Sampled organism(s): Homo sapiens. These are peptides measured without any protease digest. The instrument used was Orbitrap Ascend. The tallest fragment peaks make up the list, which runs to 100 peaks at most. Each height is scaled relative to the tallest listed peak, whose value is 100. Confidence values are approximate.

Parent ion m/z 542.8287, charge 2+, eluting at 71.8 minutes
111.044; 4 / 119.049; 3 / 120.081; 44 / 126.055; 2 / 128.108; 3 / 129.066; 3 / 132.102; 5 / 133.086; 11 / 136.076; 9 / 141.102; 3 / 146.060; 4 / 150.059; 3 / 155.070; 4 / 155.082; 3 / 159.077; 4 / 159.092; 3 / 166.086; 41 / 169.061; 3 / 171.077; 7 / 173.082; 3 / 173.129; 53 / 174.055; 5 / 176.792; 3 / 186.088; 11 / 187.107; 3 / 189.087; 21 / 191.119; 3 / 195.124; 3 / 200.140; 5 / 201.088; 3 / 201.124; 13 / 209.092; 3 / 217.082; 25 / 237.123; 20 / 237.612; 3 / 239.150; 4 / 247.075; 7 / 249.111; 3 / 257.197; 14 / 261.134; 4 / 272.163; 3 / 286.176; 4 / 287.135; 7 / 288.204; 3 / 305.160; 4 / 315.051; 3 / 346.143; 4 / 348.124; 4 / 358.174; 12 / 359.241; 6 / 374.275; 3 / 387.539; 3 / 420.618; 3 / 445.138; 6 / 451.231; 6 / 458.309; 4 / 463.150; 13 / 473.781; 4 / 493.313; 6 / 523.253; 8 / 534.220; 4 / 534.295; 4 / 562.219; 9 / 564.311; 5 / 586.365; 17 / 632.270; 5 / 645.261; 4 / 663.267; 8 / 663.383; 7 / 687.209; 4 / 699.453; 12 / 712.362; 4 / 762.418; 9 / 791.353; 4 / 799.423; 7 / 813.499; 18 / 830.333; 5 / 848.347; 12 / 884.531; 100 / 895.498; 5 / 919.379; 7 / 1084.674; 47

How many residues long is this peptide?
10 residues.

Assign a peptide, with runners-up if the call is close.
TVANLQVARL 0.99

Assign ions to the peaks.
884.531 y8, 173.129 a2, 813.499 y7, 586.365 y5, 201.124 b2, 699.453 y6, 359.241 y3, 132.102 y1, 458.309 y4, 288.204 y2, 272.163 b3
Apparently also in the isolation window: SEMDVTGQAF (2+), giving 166.086 y1, 217.082 b2, 237.123 y2, 348.124 b3, 463.150 b4, 523.253 y5, 562.219 b5, 663.267 b6, 848.347 b8, 919.379 b9